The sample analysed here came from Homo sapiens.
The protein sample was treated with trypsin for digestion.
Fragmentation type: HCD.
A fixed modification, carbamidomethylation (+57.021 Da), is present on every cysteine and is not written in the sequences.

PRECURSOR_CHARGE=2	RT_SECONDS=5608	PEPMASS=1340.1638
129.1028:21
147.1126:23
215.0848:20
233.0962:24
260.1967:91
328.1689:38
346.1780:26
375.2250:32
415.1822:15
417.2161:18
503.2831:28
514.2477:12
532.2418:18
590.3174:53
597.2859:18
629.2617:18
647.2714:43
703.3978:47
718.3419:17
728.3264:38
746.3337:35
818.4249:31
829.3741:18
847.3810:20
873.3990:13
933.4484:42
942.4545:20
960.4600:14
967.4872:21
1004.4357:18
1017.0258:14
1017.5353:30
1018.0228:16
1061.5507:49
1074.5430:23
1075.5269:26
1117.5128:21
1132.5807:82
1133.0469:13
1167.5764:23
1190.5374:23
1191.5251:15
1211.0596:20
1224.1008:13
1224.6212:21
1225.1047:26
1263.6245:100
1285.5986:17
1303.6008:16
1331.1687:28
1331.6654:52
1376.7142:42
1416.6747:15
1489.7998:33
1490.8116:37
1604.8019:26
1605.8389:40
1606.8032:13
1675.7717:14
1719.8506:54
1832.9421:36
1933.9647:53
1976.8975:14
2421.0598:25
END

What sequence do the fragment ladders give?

From precursor m/z 1340.1638 and charge 2+, the neutral mass comes to 2678.313 Da.

y series, C-terminal end first, starting from the mass of water plus a proton (19.018):
y1 147.1126: +128.0948 = K
y2 260.1967: +113.0841 = L/I
y3 375.2250: +115.0283 = D
y 503.2831: +128.0581 = a gap that fits Q, or A + G (order open)
y 590.3174: +87.0343 = S
y 703.3978: +113.0804 = L/I
y 818.4249: +115.0271 = D
y 933.4484: +115.0235 = D
y 1061.5507: +128.1023 = K
y 1132.5807: +71.0300 = A
y 1263.6245: +131.0438 = M
y 1376.7142: +113.0897 = L/I
y 1489.7998: +113.0856 = L/I
y 1719.8506: +230.0508 = a mass that would fit D + D
y 1832.9421: +113.0915 = L/I
The whole peptide (MH+) lies 846.38 above the last y ion, matching residues not identified by this step

b-ion series, N-terminus onward, starting at 1.007 (a proton):
b2 233.0962: +232.0889 = a gap that fits M + T (order open)
b3 346.1780: +113.0818 = L/I
b4 417.2161: +71.0381 = A
b5 532.2418: +115.0257 = D
b6 647.2714: +115.0296 = D
b7 746.3337: +99.0623 = V
b8 847.3810: +101.0473 = T
b9 960.4600: +113.0790 = L/I
b 1303.6008: +343.1408 = residues not identified by this step
b 1416.6747: +113.0739 = L/I
b 1976.8975: +560.2228 = residues not identified by this step

Sequence with mass gaps: <232.0889>LADDVTL<230.0508>LLMAKDDLS<128.0581>DLK. L = Leu or Ile.

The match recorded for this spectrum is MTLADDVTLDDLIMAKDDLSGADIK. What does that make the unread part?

232.0889: MT, 232.088 by calculation
230.0508: DD, 230.054 by calculation
128.0581: GA, 128.059 by calculation
Total: 2678.303 Da calculated, 2678.313 Da from the precursor.

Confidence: firm
Peak labels: 147.1126 = y1 +K, 260.1967 = y2 +I, 375.2250 = y3 +D, 503.2831 = y5 +GA, 590.3174 = y6 +S, 703.3978 = y7 +L, 818.4249 = y8 +D, 933.4484 = y9 +D, 1061.5507 = y10 +K, 1132.5807 = y11 +A, 1263.6245 = y12 +M, 1376.7142 = y13 +I, 1489.7998 = y14 +L, 1604.8019 = y15 +D, 1719.8506 = y16 +D, 1832.9421 = y17 +L, 1933.9647 = y18 +T, 967.4872 = y18²⁺, 1017.0258 = y19²⁺ +V, 1074.5430 = y20²⁺ +D, 1167.5764 = y22²⁺ +AD, 1224.1008 = y23²⁺ +L, 233.0962 = b2 +MT, 346.1780 = b3 +L, 417.2161 = b4 +A, 532.2418 = b5 +D, 647.2714 = b6 +D, 746.3337 = b7 +V, 847.3810 = b8 +T, 960.4600 = b9 +L, 1190.5374 = b11 +DD, 1303.6008 = b12 +L, 1416.6747 = b13 +I, 1976.8975 = b18, 1117.5128 = b21²⁺ +LSG, 129.1028 = y1-H2O, 215.0848 = b2-H2O, 328.1689 = b3-H2O, 629.2617 = b6-H2O, 728.3264 = b7-H2O, 829.3741 = b8-H2O, 942.4545 = b9-H2O, 1285.5986 = b12-H2O, 718.3419 = a7, 1331.1687 = p-H2O²⁺, 1331.6654 = p-NH3²⁺, 415.1822 = internal LADD, 1017.5353 = y19²⁺ M+1, 1490.8116 = y14 M+1